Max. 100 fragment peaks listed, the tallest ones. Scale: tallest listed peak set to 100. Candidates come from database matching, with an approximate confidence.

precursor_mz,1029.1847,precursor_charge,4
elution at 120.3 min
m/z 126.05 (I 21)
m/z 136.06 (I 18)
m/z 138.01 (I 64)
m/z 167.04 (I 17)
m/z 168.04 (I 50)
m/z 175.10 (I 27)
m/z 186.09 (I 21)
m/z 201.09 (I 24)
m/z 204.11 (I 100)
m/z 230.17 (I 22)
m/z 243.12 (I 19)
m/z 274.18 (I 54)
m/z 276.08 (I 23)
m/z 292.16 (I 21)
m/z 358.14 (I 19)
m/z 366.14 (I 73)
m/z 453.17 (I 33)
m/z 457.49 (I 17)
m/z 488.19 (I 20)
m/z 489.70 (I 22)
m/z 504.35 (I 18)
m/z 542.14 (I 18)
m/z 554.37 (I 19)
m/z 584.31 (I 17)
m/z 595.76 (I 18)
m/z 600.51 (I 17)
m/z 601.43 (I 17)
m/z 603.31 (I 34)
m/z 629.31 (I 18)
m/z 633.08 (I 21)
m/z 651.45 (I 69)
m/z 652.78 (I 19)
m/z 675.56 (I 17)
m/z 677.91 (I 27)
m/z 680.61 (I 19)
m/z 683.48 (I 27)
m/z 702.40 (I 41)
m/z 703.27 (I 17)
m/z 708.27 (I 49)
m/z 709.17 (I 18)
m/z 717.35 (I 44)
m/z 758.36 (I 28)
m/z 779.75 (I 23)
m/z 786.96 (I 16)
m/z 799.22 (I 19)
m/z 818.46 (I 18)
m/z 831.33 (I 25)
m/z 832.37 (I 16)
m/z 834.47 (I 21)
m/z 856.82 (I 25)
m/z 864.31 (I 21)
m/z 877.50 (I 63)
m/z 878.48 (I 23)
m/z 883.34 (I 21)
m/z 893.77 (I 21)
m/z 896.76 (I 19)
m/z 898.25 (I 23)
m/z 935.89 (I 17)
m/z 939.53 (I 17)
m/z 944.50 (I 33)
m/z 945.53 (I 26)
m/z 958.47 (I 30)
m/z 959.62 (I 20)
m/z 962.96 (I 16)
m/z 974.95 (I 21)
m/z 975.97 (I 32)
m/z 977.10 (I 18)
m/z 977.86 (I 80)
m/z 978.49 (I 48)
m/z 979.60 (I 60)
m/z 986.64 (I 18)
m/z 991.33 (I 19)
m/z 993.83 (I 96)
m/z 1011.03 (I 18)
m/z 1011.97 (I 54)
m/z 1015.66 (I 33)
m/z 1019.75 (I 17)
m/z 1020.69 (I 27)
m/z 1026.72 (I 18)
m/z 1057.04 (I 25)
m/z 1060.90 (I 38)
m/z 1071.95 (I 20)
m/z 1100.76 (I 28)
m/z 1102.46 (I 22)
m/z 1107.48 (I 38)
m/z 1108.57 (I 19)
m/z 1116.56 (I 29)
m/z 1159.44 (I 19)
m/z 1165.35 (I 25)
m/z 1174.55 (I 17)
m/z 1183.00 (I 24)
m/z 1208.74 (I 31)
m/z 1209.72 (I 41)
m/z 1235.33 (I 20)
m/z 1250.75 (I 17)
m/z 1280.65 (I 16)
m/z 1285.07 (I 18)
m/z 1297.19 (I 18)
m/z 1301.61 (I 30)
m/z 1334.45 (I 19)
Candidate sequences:
#1 C[+57.0215]DPTEVELDNQIVTATQSNIC[+57.0215]DEDSATETC[+57.0215]YTYDR (prob. 99%)
PTMs: carbamidomethylation on C1, carbamidomethylation on C21 and carbamidomethylation on C30
Elemental formula: C166H257N45O71S3
Monoisotopic mass: 4112.7045 Da
Precursor error: +1.3 ppm
From protein: Immunoglobulin J chain (JCHAIN, P01591)
Position in protein: 94-128
Peak assignments: 175.10 y1; 453.17 y3; 554.37 y4; 717.35 y5; 877.50 y6; 978.49 y7; 1107.48 y8; 1208.74 y9; 1057.04 y17²⁺; 1100.76 y18²⁺; 1250.75 y21²⁺; 276.08 b2; 603.31 b5; 702.40 b6; 831.33 b7; 944.50 b8; 1301.61 b11; 136.06 imm Y; 703.27 b6 13C; 832.37 b7 13C; 878.48 y6 13C; 1108.57 y8 13C

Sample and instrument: The sample is from Homo sapiens. Sample details: material: neuron-derived exosomes from blood plasma; extract: L1CAM immunocapture, S-trap tryptic digest. The peptides come from proteins digested with trypsin. Instrument: Orbitrap Fusion, HCD. MS2 resolution: low (0.5 m/z tolerance).